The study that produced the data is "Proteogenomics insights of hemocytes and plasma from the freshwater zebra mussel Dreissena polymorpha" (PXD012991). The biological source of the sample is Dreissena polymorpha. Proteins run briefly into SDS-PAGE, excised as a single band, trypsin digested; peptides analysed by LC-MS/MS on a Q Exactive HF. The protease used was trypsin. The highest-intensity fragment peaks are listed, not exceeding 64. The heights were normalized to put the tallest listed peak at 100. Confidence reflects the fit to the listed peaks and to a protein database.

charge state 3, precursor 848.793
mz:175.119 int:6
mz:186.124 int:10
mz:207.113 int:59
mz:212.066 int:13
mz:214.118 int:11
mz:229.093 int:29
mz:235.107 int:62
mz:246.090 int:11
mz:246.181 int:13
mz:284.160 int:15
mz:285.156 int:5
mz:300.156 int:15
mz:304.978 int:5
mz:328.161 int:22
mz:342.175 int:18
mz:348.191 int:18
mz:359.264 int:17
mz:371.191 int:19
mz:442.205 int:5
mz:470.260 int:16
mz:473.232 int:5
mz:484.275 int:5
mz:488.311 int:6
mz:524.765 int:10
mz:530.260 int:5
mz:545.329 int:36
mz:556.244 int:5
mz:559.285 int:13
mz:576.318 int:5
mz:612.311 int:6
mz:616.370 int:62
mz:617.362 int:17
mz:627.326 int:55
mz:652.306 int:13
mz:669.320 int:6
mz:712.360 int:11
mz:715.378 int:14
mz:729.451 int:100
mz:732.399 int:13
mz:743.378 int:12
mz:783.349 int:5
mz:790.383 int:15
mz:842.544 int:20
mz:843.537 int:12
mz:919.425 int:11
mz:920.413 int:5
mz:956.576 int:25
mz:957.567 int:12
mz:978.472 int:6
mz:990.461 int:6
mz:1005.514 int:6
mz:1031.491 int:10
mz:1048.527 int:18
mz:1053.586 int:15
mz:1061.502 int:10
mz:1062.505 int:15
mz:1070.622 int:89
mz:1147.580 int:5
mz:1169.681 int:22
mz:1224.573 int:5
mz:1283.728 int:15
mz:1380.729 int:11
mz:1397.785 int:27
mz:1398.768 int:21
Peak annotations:
mz,ion
246.181,y_2
359.264,y_3
488.311,y_4
545.329,y_5
616.370,y_6
729.451,y_7
842.544,y_8
956.576,y_9
1070.622,y_10
1169.681,y_11
1283.728,y_12
1397.785,y_13
235.107,b_2
348.191,b_3
576.318,b_5
732.399,b_7
1048.527,b_10
524.765,b_10++
1147.580,b_11
1053.586,y_10-NH3
1380.729,y_13-NH3
559.285,b_5-NH3
715.378,b_7-NH3
1031.491,b_10-NH3
207.113,a_2
186.124,VN-CO internal
214.118,VN internal
229.093,NN internal
246.090,MN internal
285.156,NAV internal
300.156,GEL internal
328.161,VNN internal
342.175,NNI internal
371.191,IAGE internal
442.205,NNVN internal
Putative peptide: AYLGK(carb)GVMNAVNNVNNIIAGELVK
How sure: very likely
Modifications: carbamylation on K5; Calculated monoisotopic mass: 2543.3530 Da; Cleavages seen: 17 of 23; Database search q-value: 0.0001; Source protein: Enolase (DPMN_159151, A0A9D4IQG2); Organism: Dreissena polymorpha; Observed mass: 2543.357 Da